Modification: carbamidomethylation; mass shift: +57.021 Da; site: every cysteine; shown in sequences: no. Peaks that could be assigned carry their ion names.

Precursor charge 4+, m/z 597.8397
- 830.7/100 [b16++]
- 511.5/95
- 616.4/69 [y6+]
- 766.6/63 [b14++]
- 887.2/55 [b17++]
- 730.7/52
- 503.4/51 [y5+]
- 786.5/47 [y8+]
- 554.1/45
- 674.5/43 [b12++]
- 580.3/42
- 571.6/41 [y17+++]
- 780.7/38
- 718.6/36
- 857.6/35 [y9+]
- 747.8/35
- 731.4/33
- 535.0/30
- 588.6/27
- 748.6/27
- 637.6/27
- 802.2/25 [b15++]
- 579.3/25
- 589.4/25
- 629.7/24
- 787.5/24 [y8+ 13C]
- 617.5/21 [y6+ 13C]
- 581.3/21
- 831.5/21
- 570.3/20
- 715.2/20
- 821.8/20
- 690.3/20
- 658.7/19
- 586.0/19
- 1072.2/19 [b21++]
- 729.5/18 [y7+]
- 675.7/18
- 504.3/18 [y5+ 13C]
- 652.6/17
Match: LSFSELLDKADQLAAGLLSLGVK
Chance of being right: 90%
Molecular formula: C108H182N26O34
Theoretical neutral mass: 2387.3312 Da
Backbone bonds with an ion: 8 of 22
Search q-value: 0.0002
Residues whose order the peaks leave open: L1-L6, L7-Q12, L13-A14, S19-G21, V22-K23

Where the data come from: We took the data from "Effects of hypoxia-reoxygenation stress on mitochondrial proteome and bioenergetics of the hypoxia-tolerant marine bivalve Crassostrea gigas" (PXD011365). The material is from Magallana gigas. Recorded for this sample: material: gill mitochondria; extract: phosphoprotein-enriched mitochondrial proteins. Proteolysis was carried out with trypsin. Fragment tolerance: 0.5 m/z.